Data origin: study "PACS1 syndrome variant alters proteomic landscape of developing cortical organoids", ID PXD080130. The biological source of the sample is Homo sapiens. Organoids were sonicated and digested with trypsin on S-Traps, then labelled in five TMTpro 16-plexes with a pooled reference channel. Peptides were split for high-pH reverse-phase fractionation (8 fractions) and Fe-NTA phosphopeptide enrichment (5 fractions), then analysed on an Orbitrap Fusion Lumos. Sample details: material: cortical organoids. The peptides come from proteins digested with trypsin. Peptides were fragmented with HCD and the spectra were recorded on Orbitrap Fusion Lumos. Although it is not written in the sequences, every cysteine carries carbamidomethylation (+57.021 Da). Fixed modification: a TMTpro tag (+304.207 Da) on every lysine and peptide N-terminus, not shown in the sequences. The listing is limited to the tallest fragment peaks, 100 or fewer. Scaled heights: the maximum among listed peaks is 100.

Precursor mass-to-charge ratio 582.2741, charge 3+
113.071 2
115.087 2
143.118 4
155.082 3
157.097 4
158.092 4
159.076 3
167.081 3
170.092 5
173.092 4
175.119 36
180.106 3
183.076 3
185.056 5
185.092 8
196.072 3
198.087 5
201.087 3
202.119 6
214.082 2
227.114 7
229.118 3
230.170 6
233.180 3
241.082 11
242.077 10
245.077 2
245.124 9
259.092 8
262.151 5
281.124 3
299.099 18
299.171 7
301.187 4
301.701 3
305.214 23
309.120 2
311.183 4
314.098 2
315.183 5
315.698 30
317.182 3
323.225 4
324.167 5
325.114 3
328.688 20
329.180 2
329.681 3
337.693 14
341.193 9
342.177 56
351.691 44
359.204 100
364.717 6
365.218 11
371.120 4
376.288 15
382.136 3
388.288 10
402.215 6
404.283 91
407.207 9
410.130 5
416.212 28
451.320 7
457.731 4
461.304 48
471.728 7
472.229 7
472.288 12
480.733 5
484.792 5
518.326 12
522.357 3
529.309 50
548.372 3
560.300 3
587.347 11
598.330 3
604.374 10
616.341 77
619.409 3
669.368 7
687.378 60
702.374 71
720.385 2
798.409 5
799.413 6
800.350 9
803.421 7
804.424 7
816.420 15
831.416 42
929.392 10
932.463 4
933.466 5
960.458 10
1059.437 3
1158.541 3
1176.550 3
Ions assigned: y1 +R at 175.119, y2 +S at 262.151, y3 +P at 359.204, y3^2+ at 180.106, y4 +I at 472.288, y5 +G at 529.309, y6 +S at 616.341, y7 +A at 687.378, y8 +E at 816.420, b1 +V at 404.283, b2 +G at 461.304, b3 +G at 518.326, b5 +S[Phospho]D at 800.350, b6 +E at 929.392, y1-NH3 at 158.092, y2-NH3 at 245.124, y3-H2O at 341.193, y3-NH3 at 342.177, y6-H2O at 598.330, y7-H2O at 669.368, y8-H2O at 798.409, b4-H3PO4 at 587.347, b5-H3PO4 at 702.374, b6-H3PO4 at 831.416, b7-H3PO4 at 960.458, a1 at 376.288, int PS-CO at 157.097, int AS at 159.076, int PS-H2O at 167.081, int EA-CO at 173.092, int EA-H2O at 183.076, int PS at 185.092, int EA at 201.087, int EE-H2O at 241.082, int DE at 245.077, int EE at 259.092, int ASGI at 329.180, intact tag at 305.214
Call: VGGS[Phospho]DEEASGIPSR
Reliability: very high
PTMs: phosphorylation on S4; Calculated mass: 1743.8001 Da; Species: Homo sapiens; Residues the ladder does not order: S4-D5